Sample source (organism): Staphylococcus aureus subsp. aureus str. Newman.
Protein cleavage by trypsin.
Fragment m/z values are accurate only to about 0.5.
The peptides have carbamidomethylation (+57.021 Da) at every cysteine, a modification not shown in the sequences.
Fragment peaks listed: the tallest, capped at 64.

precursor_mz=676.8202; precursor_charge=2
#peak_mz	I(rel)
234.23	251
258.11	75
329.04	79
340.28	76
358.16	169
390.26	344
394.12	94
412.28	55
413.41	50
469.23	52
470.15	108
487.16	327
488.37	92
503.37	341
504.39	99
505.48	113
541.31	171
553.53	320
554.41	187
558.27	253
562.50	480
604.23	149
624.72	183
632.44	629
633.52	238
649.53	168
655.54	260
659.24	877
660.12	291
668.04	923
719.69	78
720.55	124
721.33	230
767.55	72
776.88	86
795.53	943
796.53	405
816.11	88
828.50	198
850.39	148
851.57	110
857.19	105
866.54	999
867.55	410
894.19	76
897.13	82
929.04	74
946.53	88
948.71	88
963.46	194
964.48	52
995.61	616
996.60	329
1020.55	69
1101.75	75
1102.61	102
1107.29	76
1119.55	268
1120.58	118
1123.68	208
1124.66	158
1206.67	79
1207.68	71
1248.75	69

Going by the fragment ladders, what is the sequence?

The precursor appears at m/z 676.8202 with charge 2+; its neutral mass is 1351.626 Da.

y-ion ladder, read starting at the C-terminus, from H2O plus a proton (19.018):
y2 234.23: +215.21 = tentatively K/Q + S, or N + T, order unknown
y ion 390.26: +156.03 = tentatively R, or G + V, order unknown
y ion 503.37: +113.11 = L/I
y ion 632.44: +129.07 = E
y ion 795.53: +163.09 = Y
y ion 866.54: +71.01 = A
y ion 995.61: +129.07 = E
y ion 1123.68: +128.07 = K/Q
End of the y ladder to MH+: 228.95 = tentatively D + N, or K/Q + T, order unknown

Here is the b series, read from the N-terminus and starting from a proton (1.007):
b ion 358.16: +357.15 = an open gap
b ion 487.16: +129.00 = E
b ion 558.27: +71.11 = A
b ion 721.33: +163.06 = Y
b ion 850.39: +129.06 = E
b ion 963.46: +113.07 = L/I
b ion 1020.55: +57.09 = G
b ion 1119.55: +99.00 = V
b ion 1206.67: +87.12 = S
From: last b ion; to: whole peptide (MH+ - H2O); difference: 127.95 = K/Q

Combined: [gap 228.95](K/Q)EAYELGVS(K/Q). These steps give only the mass of each gap. L stands for leucine or isoleucine, which have the same mass.

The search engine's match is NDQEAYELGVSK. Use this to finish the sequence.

Gap 228.95 -> ND (229.070)
Calculated mass 1351.626 Da; observed 1351.626 Da.

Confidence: 0.99
Ion assignments: y2 at 234.23, b3-H2O at 340.28, b3 at 358.16, y4 at 390.26, b4-H2O at 469.23, b4-NH3 at 470.15, b4 at 487.16, y5 at 503.37, y5 iso1 at 504.39, b5-NH3 at 541.31, b5 at 558.27, y10++ at 562.50, y6 at 632.44, y6 iso1 at 633.52, precursor-H2O++ at 668.04, b6 at 721.33, y7 at 795.53, y7 iso1 at 796.53, b7 at 850.39, y8 at 866.54, y8 iso1 at 867.55, b8-NH3 at 946.53, b8 at 963.46, b8 iso1 at 964.48, y9 at 995.61, y9 iso1 at 996.60, b9 at 1020.55, b10-NH3 at 1102.61, b10 at 1119.55, b10 iso1 at 1120.58, y10 at 1123.68, y10 iso1 at 1124.66, b11 at 1206.67, b11 iso1 at 1207.68